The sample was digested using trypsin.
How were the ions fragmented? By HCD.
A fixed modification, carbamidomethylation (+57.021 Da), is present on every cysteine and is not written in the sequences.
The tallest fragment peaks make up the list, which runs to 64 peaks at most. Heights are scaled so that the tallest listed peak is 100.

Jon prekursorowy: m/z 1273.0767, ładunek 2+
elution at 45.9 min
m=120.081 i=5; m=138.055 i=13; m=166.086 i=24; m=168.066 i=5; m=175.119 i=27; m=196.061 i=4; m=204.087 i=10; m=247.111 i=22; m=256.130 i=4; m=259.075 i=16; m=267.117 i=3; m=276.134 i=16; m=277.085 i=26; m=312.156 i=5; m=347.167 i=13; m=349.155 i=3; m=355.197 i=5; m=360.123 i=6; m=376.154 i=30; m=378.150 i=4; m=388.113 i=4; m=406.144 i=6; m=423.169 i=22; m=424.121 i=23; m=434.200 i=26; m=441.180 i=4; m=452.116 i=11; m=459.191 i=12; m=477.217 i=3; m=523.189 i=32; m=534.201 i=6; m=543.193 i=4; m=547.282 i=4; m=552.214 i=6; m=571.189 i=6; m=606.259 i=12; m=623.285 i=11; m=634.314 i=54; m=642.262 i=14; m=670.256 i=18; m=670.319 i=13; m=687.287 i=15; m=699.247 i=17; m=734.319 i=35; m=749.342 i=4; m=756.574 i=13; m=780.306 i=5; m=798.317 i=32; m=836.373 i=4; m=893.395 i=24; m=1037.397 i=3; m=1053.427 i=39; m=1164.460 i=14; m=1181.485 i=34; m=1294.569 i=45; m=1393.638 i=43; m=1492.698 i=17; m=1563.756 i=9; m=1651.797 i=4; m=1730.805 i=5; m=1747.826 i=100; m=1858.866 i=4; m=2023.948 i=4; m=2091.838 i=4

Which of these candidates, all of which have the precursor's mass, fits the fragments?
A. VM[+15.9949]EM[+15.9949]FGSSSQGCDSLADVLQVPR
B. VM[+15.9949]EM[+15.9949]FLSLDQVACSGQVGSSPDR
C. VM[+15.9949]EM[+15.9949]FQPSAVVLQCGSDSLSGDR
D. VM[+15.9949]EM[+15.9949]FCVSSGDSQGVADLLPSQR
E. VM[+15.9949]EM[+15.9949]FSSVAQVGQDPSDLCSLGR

The answer is C, VM[+15.9949]EM[+15.9949]FQPSAVVLQCGSDSLSGDR. For the b and y ions, the match counts are 5 for A, 5 for B, 18 for C, 5 for D and 5 for E.

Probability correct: 99%
Interpreted peaks: immonium F 120.081, y(1) 175.119, b(2) 247.111, int PSA 256.130, int M[+15.9949]E-H2O 259.075, int FQ 276.134, int M[+15.9949]E 277.085, b(3)-CH4SO 312.156, y(3) 347.167, int PSAV 355.197, b(3) 376.154, int M[+15.9949]FQ 423.169, int M[+15.9949]EM[+15.9949] 424.121, y(4) 434.200, b(4)-CH4SO 459.191, b(4) 523.189, y(5) 547.282, int EM[+15.9949]FQ 552.214, int M[+15.9949]EM[+15.9949]F 571.189, b(5)-CH4SO 606.259, y(6) 634.314, a(5) 642.262, b(5) 670.256, b(6)-CH4SO 734.319, y(7) 749.342, b(6)-H2O 780.306, b(6) 798.317, y(8) 836.373, y(9) 893.395, b(9) 1053.427, y(11)-NH3 1164.460, y(11) 1181.485, y(12) 1294.569, y(13) 1393.638, y(17)-NH3 1730.805, y(17) 1747.826, y(18)-NH3 1858.866